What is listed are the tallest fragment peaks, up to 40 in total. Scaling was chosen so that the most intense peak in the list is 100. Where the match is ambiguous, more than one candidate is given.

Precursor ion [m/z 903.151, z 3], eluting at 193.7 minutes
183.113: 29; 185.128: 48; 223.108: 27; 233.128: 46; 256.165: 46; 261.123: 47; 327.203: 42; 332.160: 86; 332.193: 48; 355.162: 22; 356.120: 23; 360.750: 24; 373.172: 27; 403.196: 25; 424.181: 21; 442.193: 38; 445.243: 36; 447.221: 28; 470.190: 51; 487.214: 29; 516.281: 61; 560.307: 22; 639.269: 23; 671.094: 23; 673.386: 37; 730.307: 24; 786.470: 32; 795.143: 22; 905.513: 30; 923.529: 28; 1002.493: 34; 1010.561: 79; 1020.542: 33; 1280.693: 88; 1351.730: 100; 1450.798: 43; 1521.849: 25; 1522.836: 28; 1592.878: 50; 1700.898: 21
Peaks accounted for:
1351.730 y13+
1280.693 y12+
332.160 int(PYA)
1010.561 y9+
516.281 int(PYAIA)
470.190 b5-NH3+
1592.878 y16+
185.128 int(AI)
332.193 y3+
261.123 int(PY)
233.128 int(PY-CO)
256.165 int(AIA)
1450.798 y14+
327.203 int(AIAA)
673.386 y6+
445.243 int(PYAI)
1002.493 b10+
786.470 y7+
905.513 y8-H2O+
487.214 b5+
923.529 y8+
447.221 y4+
373.172 b4+
1521.849 y15+
730.307 b7-NH3+
560.307 y5+
355.162 b4-H2O+
Ranking: {"LGSDNPYAIAIAAVAGNVSHLLLDGQK": "99%"}
PTMs: none; Elemental formula: C120H195N33O38; Matched intensity: 78%; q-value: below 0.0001; From protein: Uncharacterized protein (CT2147, Q8KAK9); Position in protein: 293-319; Observed mass: 2706.431 Da; Order not shown by the fragments: L1-D4, P6-A10, G16-V18, G25-K27

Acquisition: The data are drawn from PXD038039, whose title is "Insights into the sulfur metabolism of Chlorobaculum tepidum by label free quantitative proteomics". The sample is from Chlorobaculum tepidum TLS. Experimental condition: material: whole cell lysate; time: 20 hours post incubation. Proteolysis: trypsin. Fragmentation: HCD.